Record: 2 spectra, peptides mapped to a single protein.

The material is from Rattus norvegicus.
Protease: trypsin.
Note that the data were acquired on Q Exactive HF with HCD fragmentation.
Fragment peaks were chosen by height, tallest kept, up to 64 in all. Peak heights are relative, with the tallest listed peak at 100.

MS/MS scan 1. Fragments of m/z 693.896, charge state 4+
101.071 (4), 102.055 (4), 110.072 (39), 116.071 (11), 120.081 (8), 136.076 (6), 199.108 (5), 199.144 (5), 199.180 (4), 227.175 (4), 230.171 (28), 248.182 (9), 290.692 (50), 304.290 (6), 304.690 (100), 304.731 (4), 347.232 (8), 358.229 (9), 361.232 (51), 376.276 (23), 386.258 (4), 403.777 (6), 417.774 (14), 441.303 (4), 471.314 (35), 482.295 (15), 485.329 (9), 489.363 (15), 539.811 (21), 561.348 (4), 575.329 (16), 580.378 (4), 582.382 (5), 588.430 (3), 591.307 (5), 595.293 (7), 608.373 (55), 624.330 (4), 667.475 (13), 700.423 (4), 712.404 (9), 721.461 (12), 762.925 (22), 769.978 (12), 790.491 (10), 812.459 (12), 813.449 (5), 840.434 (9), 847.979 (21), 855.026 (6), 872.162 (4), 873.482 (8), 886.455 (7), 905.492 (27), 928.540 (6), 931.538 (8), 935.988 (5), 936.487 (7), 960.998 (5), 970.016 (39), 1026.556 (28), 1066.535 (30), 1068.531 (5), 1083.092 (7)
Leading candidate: [TMT6plex]-QLHLLEDAVTK[TMT6plex]PELRPC[Carbamidomethyl]PTP
Posterior probability: 99%
Runners-up: none close
Peak labels:
m/z 101.071: imm Q
m/z 102.055: imm E
m/z 110.072: imm H
m/z 116.071: y1
m/z 199.108: y2-18
m/z 199.180: internal LL-28
m/z 227.175: internal LL
m/z 230.171: tag ion
m/z 304.690: b3(2+)
m/z 358.229: b1
m/z 361.232: b4(2+)
m/z 417.774: b5(2+)
m/z 471.314: b2
m/z 482.295: b6(2+)
m/z 539.811: b7(2+)
m/z 575.329: b8(2+)
m/z 580.378: a3
m/z 608.373: b3
m/z 712.404: y10(2+)
m/z 721.461: b4
m/z 762.925: y11(2+)
m/z 812.459: y12(2+)
m/z 840.434: y7
m/z 847.979: y13(2+)
m/z 905.492: y14(2+)
m/z 970.016: y15(2+)
m/z 1026.556: y16(2+)
m/z 1066.535: y9
m/z 1083.092: y17(2+)

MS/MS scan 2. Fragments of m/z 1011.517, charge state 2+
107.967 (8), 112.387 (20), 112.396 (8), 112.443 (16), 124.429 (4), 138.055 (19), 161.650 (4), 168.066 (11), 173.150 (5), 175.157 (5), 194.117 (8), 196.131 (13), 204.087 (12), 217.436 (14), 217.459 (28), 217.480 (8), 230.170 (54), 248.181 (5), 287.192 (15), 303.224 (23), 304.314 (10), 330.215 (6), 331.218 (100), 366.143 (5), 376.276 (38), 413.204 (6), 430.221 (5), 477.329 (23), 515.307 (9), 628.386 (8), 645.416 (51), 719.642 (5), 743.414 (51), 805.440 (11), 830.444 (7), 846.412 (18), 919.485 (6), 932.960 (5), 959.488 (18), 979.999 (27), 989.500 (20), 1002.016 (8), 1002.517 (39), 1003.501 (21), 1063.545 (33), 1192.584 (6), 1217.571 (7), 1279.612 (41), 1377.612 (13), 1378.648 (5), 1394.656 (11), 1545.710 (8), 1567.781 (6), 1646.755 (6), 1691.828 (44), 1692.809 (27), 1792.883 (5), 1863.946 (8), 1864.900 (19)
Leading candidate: [TMT6plex]-TPSLDSEGSNC[Carbamidomethyl]PATK[TMT6plex]
Posterior probability: 99%
Runners-up: none close
Peak labels:
m/z 230.170: tag ion
m/z 303.224: a1
m/z 331.218: b1
m/z 376.276: y1
m/z 413.204: internal PSLD
m/z 477.329: y2
m/z 515.307: b3
m/z 628.386: b4
m/z 645.416: y4
m/z 743.414: b5
m/z 805.440: y5
m/z 830.444: b6
m/z 846.412: y14(2+)
m/z 919.485: y6
m/z 959.488: b7
m/z 989.500: y7-17
m/z 1002.517: precursor-18(2+)
m/z 1063.545: y8
m/z 1192.584: y9
m/z 1217.571: b10
m/z 1279.612: y10
m/z 1377.612: b11
m/z 1394.656: y11
m/z 1545.710: b13
m/z 1646.755: b14
m/z 1691.828: y14

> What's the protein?
Agrin (Agrn, P25304).